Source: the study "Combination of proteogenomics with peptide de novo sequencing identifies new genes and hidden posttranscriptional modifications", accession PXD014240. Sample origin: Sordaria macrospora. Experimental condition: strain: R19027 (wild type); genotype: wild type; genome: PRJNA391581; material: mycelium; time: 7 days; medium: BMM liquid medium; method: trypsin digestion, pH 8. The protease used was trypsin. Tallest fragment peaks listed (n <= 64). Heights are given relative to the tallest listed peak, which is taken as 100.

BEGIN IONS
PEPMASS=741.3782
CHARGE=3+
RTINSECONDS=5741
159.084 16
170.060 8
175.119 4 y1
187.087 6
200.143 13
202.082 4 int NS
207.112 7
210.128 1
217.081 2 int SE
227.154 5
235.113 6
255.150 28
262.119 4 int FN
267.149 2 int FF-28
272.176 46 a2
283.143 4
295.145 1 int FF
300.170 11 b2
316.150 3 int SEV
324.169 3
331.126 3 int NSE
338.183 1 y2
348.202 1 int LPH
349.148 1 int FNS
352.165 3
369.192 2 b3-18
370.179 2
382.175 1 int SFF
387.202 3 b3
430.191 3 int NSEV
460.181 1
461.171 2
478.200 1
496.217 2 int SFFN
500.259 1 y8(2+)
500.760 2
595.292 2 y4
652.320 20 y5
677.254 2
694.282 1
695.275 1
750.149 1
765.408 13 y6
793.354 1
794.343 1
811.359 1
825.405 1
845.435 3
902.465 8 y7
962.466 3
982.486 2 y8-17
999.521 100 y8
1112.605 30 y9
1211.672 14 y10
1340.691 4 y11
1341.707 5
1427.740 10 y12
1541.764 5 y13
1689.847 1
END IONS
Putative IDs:
1. WLSFFNSEVLPHLGAWYR 99%
PTMs: none | Formula: C109H148N26O25 | Explained intensity: 70% | Bonds covered: 14 of 17 | Order not shown by the fragments: W1-L2, A15-W16